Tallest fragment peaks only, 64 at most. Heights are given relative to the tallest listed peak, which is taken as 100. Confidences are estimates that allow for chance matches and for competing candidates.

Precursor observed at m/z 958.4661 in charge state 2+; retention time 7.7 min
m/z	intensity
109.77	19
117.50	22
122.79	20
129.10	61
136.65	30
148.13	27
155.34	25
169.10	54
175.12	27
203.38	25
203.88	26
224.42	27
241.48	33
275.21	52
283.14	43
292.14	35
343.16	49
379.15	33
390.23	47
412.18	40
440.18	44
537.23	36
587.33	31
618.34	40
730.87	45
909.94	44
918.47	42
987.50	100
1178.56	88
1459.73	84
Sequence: GGIDNPAITSDQELDDKK 0.90
Modifications: none
Chemical formula: C79H130N22O33
Calculated monoisotopic mass: 1914.9171 Da
Error: +0.3 ppm
Backbone bonds with an ion: 6 of 17
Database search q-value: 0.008
Measured neutral mass: 1914.918 Da
Peak assignments:
275.21: y2
390.23: y3
618.34: y5
1178.56: y10
1459.73: y13
343.16: b4
129.10: y1-H2O
440.18: b5-NH3
537.23: b6-NH3
283.14: int. NPA

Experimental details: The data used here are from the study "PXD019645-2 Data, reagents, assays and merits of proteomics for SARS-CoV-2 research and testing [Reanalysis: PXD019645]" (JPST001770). Enzyme used for proteolysis: trypsin. Note that the instrument was Orbitrap Fusion Lumos.